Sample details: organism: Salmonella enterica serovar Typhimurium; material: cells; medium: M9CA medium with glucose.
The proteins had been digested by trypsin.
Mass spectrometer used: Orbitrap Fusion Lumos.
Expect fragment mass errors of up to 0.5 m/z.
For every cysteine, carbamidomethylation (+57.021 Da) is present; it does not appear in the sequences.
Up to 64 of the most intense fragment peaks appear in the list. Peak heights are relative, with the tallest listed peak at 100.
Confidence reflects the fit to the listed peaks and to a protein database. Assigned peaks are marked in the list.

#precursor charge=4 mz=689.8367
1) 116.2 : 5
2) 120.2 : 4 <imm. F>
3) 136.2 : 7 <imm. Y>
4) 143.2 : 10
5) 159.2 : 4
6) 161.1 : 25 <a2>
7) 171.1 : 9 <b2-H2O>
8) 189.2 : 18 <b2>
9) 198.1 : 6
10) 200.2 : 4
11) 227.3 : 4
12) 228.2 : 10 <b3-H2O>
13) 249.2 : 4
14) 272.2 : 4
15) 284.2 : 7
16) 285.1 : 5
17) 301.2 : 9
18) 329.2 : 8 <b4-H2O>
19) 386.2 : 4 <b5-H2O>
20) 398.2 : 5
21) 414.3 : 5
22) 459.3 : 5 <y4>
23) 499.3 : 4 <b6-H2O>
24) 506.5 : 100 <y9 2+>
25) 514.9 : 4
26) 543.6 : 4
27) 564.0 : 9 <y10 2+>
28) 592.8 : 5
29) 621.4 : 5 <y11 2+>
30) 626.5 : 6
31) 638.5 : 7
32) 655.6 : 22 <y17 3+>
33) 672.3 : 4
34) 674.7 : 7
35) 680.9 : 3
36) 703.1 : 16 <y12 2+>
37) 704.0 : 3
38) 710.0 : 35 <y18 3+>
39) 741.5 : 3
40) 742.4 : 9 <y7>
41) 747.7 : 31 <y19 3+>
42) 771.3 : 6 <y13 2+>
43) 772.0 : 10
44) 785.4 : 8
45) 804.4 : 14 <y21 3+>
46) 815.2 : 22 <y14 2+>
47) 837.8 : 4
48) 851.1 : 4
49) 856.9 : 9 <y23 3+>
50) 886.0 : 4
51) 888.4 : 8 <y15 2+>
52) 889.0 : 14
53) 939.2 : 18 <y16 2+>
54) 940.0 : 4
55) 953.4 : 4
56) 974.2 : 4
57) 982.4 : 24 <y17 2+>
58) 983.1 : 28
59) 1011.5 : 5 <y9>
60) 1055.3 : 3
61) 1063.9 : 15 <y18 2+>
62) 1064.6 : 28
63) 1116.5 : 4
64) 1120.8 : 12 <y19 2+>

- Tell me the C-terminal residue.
  R, arginine.

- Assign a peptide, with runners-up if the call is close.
  TSGTGLLYSTFSHYDDIRPGEVGQR
Confidence: 99%
Also possible: nothing close